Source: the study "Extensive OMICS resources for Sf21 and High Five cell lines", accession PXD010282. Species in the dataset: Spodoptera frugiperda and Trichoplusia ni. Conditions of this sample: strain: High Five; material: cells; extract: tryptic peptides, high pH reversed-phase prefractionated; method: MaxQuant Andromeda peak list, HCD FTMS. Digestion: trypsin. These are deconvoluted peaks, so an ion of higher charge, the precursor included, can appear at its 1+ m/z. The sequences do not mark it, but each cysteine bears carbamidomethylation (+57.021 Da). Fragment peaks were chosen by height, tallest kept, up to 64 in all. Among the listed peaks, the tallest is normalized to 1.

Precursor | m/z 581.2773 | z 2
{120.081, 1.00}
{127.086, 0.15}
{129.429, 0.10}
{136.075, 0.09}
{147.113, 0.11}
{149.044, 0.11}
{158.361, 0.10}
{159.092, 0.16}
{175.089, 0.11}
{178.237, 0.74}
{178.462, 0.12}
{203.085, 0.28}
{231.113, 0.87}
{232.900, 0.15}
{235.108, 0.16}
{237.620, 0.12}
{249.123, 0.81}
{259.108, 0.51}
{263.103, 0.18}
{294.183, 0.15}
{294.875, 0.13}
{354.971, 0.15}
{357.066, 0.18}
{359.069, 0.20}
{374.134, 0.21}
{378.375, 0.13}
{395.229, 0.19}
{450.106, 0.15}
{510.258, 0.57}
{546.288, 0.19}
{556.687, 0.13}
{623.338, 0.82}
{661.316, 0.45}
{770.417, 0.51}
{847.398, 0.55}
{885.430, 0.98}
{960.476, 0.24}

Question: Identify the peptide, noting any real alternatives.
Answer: EFDFIDTFK [confident, 99%]

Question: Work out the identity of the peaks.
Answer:
  147.113 y1
  294.183 y2
  395.229 y3
  510.258 y4
  623.338 y5
  770.417 y6
  885.430 y7
  259.108 b2-H2O
  374.134 b3-H2O
  249.123 a2
  235.108 internal FD-CO
  263.103 internal FD
  120.081 F immonium